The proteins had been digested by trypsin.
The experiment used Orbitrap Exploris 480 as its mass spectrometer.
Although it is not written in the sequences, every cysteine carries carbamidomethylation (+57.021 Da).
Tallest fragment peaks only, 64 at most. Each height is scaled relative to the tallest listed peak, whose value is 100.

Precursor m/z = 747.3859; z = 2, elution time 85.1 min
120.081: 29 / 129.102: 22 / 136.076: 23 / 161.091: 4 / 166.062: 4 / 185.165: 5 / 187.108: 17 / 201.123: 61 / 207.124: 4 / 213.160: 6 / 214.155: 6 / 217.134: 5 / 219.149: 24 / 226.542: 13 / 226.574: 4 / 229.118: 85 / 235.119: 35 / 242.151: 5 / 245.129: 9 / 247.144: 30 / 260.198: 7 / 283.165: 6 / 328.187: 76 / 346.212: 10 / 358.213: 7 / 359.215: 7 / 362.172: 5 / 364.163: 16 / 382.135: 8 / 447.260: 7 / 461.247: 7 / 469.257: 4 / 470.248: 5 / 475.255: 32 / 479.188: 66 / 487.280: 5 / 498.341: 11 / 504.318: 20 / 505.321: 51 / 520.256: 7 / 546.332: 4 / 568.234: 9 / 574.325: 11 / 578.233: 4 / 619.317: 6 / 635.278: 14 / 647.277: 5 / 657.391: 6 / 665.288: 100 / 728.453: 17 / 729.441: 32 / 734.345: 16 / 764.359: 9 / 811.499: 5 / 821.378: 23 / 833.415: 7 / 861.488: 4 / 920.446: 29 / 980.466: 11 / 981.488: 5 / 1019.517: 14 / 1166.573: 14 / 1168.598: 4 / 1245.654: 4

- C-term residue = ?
  Alanine, A.

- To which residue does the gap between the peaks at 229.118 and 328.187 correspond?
  Here the gap is 99.069, a match for valine (V) with its residue mass of 99.068.

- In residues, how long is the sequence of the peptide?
  The peptide is 14 residues long.

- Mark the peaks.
  120.081 (Imm-F) | 185.165 (internal-IV-28) | 187.108 (y(2)) | 201.123 (a(2)) | 207.124 (internal-PH-28) | 213.160 (internal-IV) | 219.149 (internal-VF-28) | 229.118 (b(2)) | 235.119 (internal-PH) | 247.144 (internal-VF) | 328.187 (b(3)) | 346.212 (internal-VFV) | 364.163 (internal-PHE) | 382.135 (internal-HED) | 447.260 (a(4)) | 475.255 (b(4)) | 479.188 (internal-PHED) | 546.332 (a(5)) | 568.234 (y(5)) | 574.325 (b(5)) | 647.277 (y(6)-18) | 665.288 (y(6)) | 764.359 (y(7)) | 821.378 (y(8)) | 920.446 (y(9)) | 1019.517 (y(10)) | 1166.573 (y(11))

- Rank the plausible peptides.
  DIVFVVGVPHEDPA
Match confidence: 99%

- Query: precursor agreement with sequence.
  Taking 747.3854 as the calculated m/z, the error equals +0.7 ppm.

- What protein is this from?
  DUF3798 domain-containing protein (Ferpe_1690, H9UE05), residues 107 to 120.

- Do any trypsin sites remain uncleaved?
  Zero missed sites.